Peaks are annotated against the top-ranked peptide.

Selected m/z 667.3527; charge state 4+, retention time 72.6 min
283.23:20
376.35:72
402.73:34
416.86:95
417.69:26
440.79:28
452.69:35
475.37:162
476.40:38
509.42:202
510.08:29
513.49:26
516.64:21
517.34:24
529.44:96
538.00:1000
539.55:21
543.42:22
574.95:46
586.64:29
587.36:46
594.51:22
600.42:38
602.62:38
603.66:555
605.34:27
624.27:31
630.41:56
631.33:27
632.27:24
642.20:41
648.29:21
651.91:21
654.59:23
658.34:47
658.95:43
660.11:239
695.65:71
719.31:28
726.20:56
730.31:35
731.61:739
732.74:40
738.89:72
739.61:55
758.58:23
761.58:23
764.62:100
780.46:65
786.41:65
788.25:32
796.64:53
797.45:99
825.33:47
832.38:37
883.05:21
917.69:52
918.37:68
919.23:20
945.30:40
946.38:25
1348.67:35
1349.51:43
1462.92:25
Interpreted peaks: 283.23 (a2+) | 376.35 (y1+) | 416.86 (y3++ or b7++) | 475.37 (y2+) | 476.40 (y2+ isotope) | 509.42 (y5++) | 538.00 (y6++) | 603.66 (y7++) | 642.20 (b5-H2O+) | 660.11 (y8++ or b5+) | 731.61 (b14++) | 738.89 (y10++) | 825.33 (b16++) | 832.38 (b7+) | 945.30 (b8+) | 946.38 (b8+ isotope) | 1348.67 (b13+)
Best hit: YFDSFGDLSSASAIMGNAK(+229.16)VK(+229.16)
Estimated confidence: high, 99%
Mass error: -0.4 ppm; Intensity explained: 65%; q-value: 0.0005; Precursor neutral mass: 2665.382 Da

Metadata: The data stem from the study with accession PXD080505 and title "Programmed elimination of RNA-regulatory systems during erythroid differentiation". Species listed for the study: Homo sapiens and Mus musculus. Experimental condition: material: sorted blood reticulocytes; method: TMT multiplexed, SPS-MS3 with FAIMS; fraction: BPRP fraction 01. The digestion used trypsin. The technique used to fragment the peptides was CID. Low-resolution MS/MS; allow 0.5 m/z on fragment masses.